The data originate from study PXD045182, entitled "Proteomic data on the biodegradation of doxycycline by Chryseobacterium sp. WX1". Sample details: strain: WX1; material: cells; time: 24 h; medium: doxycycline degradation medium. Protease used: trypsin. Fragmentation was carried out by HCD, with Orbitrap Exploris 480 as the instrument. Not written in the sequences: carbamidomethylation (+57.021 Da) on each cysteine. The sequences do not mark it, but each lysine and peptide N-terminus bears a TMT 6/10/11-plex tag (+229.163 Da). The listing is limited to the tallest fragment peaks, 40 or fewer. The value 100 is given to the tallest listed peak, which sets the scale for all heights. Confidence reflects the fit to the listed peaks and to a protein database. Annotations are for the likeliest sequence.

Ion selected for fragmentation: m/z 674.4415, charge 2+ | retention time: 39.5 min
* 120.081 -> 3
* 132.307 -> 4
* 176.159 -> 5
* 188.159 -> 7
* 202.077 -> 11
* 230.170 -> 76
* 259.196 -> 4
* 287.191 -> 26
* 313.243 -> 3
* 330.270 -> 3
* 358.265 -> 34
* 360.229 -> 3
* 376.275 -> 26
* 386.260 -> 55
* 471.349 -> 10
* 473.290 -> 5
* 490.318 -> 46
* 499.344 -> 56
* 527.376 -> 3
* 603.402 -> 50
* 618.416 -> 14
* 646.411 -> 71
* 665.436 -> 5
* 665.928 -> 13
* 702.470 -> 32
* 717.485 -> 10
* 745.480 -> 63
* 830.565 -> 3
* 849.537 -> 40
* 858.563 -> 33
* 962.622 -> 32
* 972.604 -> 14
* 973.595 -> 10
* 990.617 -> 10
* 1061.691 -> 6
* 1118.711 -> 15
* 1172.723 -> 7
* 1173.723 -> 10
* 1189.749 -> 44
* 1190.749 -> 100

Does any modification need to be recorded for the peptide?
No, nothing to report.

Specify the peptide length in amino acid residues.
Number of residues: 8.

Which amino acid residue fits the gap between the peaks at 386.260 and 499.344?
The two peaks differ by 113.084; this matches leucine or isoleucine (L/I), residue mass 113.084.

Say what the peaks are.
230.17 is cleaved tag, 646.41 is b4, 745.48 is b5, 499.34 is b3, 386.26 is b2, 603.40 is y3, 490.32 is y2, 849.54 is y5, 358.27 is a2, 858.56 is b6, 702.47 is y4, 962.62 is y6, 376.28 is y1, 287.19 is b1, 972.60 is b7, 618.42 is a4, 665.93 is parent-NH3++, 717.49 is a5, 471.35 is a3, 1061.69 is y7, 665.44 is parent-H2O++, 473.29 is y2-NH3, 259.20 is a1, 120.08 is imm. F, 830.57 is a6, 360.23 is internal VLF

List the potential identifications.
* GVLFVINK	0.99

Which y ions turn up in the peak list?
y1, y2, y3, y4, y5, y6 and y7.